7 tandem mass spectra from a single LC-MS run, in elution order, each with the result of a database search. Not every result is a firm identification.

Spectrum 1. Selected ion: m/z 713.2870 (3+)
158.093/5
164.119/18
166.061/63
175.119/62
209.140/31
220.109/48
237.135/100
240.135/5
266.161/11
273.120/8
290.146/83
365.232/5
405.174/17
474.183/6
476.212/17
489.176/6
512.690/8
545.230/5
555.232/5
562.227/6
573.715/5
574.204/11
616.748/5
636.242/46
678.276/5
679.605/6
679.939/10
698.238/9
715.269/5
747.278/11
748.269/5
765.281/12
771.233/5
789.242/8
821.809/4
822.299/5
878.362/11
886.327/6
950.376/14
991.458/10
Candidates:
* VHKEC[Carbamidomethyl]C[Carbamidomethyl]HGDLLEC[Carbamidomethyl]ADDR, carrying an aluminium ion in place of three protons (+23.958 Da) at an undetermined site - 90%
Peak identities:
158.093: y1-NH3
175.119: y1
209.140: a2
237.135: b2
266.161: internal HK
273.120: y2-NH3
290.146: y2
365.232: b3
405.174: y3
476.212: y4
555.232: internal HKEC[Carbamidomethyl]
574.204: b9++
636.242: y5
747.278: y6-H2O
765.281: y6
878.362: y7
991.458: y8

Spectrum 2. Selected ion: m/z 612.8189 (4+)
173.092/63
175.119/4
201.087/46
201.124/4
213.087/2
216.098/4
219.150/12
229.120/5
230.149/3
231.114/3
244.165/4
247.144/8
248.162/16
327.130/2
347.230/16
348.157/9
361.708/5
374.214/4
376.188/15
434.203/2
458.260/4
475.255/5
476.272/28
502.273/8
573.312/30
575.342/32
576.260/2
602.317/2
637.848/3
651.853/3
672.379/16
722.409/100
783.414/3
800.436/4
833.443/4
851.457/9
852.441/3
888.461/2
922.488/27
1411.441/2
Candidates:
* EATKTAKDALSSVQESQVAQQAR selected as M+2 - 45%
* EATKTAKDALSSVQ[Deamidated]ESQVAQQAR selected as M+1 - 25%
* EATKTAKDALSSVQESQ[Deamidated]VAQQAR selected as M+1 - 15%
The 1 Da shift has two readings: isotope or deamidation.
Peak identities under the best match:
173.092: a2
175.119: y1
201.087: b2
374.214: y3
502.273: y4
573.312: y5
602.317: b6
651.853: b13++
672.379: y6
783.414: y7-NH3
800.436: y7

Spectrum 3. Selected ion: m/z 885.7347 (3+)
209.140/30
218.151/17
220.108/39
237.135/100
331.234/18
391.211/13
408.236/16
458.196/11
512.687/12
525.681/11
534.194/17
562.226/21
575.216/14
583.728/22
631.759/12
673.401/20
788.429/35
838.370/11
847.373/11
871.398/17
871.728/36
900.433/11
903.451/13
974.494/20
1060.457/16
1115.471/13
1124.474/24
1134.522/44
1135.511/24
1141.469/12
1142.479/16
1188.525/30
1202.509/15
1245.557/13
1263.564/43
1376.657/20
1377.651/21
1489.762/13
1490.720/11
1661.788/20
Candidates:
* VHK[Carbamyl]EC[Carbamidomethyl]C[Carbamidomethyl]HGDLLEC[Carbamidomethyl]ADDRADLAK - 90%
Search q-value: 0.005
Peak identities:
209.140: a2
218.151: y2
237.135: b2
331.234: y3
391.211: b3-NH3
408.236: b3
458.196: internal ADDR
575.216: b9-NH3++
583.728: b9++
631.759: b10-NH3++
673.401: y6
788.429: y7
903.451: y8
974.494: y9
1115.471: y19-H2O++
1124.474: y19++
1134.522: y10
1245.557: y11-H2O
1263.564: y11
1376.657: y12
1377.651: y12 13C
1661.788: y15

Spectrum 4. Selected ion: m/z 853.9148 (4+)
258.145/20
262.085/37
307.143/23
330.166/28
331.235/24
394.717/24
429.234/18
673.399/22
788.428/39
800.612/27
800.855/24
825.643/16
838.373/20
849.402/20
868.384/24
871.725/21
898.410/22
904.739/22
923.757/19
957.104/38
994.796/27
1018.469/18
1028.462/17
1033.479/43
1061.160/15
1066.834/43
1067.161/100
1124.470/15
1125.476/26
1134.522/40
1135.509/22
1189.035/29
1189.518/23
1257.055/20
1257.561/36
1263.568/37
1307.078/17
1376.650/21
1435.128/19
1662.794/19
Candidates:
* LVTDLTKVH[Carbamidomethyl]TEC[Carbamidomethyl]C[Carbamidomethyl]HGDLLEC[Carbamidomethyl]ADDRADLAK - 20%
* LVTDLTK[Carbamidomethyl]VHTEC[Carbamidomethyl]C[Carbamidomethyl]HGDLLEC[Carbamidomethyl]ADDRADLAK - 5%
* LVTDLTKVHTEC[Carbamidomethyl]C[Carbamidomethyl]H[Carbamidomethyl]GDLLEC[Carbamidomethyl]ADDRADLAK - 5%
Positional isomers that this scan does not fully resolve.
Peak identities under the best match:
330.166: internal TDL
331.235: y3
394.717: y7++
429.234: b4
673.399: y6
788.428: y7
849.402: parent-H2O++++
1124.470: y19++
1134.522: y10
1263.568: y11
1376.650: y12

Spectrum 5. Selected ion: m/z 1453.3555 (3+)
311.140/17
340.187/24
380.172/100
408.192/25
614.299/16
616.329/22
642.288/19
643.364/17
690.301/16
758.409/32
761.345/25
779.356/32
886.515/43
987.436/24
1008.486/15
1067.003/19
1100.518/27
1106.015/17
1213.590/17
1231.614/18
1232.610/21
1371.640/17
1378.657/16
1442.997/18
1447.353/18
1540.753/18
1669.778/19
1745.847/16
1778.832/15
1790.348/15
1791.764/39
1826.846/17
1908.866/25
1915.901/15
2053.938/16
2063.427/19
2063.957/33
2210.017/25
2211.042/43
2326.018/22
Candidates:
* HPYFYAPELLYYANKYN[Deamidated]GVFQEC[Carbamidomethyl]C[Carbamidomethyl]QAEDKGAC[Carbamidomethyl]LLPK - 40%
* HPYFYAPELLYYANKYNGVFQEC[Carbamidomethyl]C[Carbamidomethyl]QAEDKGAC[Carbamidomethyl]LLPK selected as M+1 - 5%
The 1 Da shift has two readings: isotope or deamidation.
Peak identities under the best match:
311.140: internal YF
340.187: internal PEL
380.172: b3-H2O
408.192: internal PYF
690.301: b5-H2O
758.409: y7
761.345: b6-H2O
779.356: b6
886.515: y8
987.436: b8-H2O
1008.486: b16-H2O++
1100.518: b9-H2O
1213.590: b10-H2O
1231.614: b10
1232.610: b10 13C
1447.353: parent-H2O+++
1778.832: y15
1790.348: y30++
1791.764: b29-H2O++
2053.938: y17
2210.017: y19

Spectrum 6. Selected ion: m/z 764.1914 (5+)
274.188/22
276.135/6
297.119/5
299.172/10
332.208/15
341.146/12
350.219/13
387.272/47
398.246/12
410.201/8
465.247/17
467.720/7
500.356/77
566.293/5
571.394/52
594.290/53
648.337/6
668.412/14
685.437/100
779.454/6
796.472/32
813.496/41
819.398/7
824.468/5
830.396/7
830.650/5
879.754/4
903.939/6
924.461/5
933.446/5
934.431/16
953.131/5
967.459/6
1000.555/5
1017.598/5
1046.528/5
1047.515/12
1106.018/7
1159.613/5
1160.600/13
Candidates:
* HLVDEPQN[Deamidated]LIKQNC[Carbamidomethyl]DQFEKLGEYGFQNALIVR - 85%
* HLVDEPQ[Deamidated]NLIKQNC[Carbamidomethyl]DQFEKLGEYGFQNALIVR - 5%
Positional isomers that this scan does not fully resolve.
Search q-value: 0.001
Peak identities under the best match:
274.188: y2
276.135: internal QF
299.172: internal NAL
332.208: b3-H2O
341.146: internal PQN[Deamidated]
350.219: b3
387.272: y3
410.201: b7++
465.247: b4
467.720: b8++
500.356: y4
566.293: a5
571.394: y5
594.290: b5
668.412: y6-NH3
685.437: y6
796.472: y7-NH3
813.496: y7
819.398: b7
879.754: b22+++
934.431: b8
953.131: b24+++
967.459: b16++
1000.555: y9-NH3
1047.515: b9
1160.600: b10

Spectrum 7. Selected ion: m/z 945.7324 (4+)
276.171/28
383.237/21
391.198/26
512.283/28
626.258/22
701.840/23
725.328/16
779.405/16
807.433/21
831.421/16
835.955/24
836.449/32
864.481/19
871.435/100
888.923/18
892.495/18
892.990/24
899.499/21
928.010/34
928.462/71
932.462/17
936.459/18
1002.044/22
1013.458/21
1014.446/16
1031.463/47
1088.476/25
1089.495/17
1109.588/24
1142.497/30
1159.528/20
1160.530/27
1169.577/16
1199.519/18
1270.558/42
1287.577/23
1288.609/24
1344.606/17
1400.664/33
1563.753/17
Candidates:
* FKDLGEEH[Carbamidomethyl]FKGLVLIAFSQYLQQC[Carbamidomethyl]PFDEHVK - 45%
* FKDLGE[Carbamidomethyl]EHFKGLVLIAFSQYLQQC[Carbamidomethyl]PFDEHVK - 10%
* FKDLGEE[Carbamidomethyl]HFKGLVLIAFSQYLQQC[Carbamidomethyl]PFDEHVK - 10%
Positional isomers that this scan does not fully resolve.
Peak identities under the best match:
276.171: b2
383.237: y3
391.198: b3
512.283: y4
626.258: internal PFDEH
725.328: internal PFDEHV
779.405: b13++
831.421: y21+++
835.955: b14++
836.449: b14++ 13C
871.435: y7
892.495: b15++
892.990: b15++ 13C
928.010: b16++
1013.458: b8
1014.446: y8-NH3
1031.463: y8
1142.497: y9-NH3
1159.528: y9
1160.530: b9
1270.558: y10-NH3
1287.577: y10
1288.609: b10
1400.664: y11
1563.753: y12

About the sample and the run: The analysed material came from Bos taurus. The study characterises molecular heterogeneity of commercial bovine serum albumin preparations used as proteomic reference standards, including co-purified plasma and milk proteins, genetic variants, non-enzymatic modifications and non-specific proteolysis. Preparations from several commercial suppliers were digested and analysed by nanoflow LC-MS/MS, one run per supplier. Experimental condition: material: commercial serum albumin preparation; commercial source: VWR; extract: reduced, carbamidomethylated, trypsin digest. enzyme=trypsin. The fragmentation method was HCD, and the measurements were made on Q Exactive.